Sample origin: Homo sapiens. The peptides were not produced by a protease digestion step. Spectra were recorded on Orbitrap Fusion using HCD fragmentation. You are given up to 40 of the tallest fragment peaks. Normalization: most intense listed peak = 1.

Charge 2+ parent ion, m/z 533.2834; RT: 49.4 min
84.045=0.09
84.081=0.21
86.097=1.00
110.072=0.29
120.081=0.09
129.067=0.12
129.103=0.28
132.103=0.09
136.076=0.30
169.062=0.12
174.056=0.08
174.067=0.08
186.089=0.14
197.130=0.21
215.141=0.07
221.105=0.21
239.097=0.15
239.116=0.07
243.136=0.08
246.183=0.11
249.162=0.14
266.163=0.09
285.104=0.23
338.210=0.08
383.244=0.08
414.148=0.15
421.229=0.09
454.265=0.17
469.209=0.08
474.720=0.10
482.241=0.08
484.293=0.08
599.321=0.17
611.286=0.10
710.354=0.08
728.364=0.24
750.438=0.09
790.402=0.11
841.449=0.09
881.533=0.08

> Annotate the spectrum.
y2 (246.183), y3 (383.244), y4 (484.293), y5 (599.321), y6 (728.364), y7 (841.449), y7++ (421.229), b3 (338.210), y6-H2O (710.354), a1 (84.045), a2 (197.130), internal-LE-CO (215.141), internal-TH-H2O (221.105), internal-TH (239.116), internal-LE (243.136), internal-HK (266.163), internal-DTHK (482.241), immonium K-NH3 (84.081), immonium L/I (86.097), immonium H (110.072)

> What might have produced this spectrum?
1. [Gln->pyro-Glu]-QILEDTHKV | near certain

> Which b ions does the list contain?
b3.

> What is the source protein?
Zinc finger SWIM domain-containing protein 1 (ZSWIM1, Q9BR11), residues 366 to 374.

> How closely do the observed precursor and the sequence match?
The m/z calculates to 533.2824, so the error is +1.9 ppm.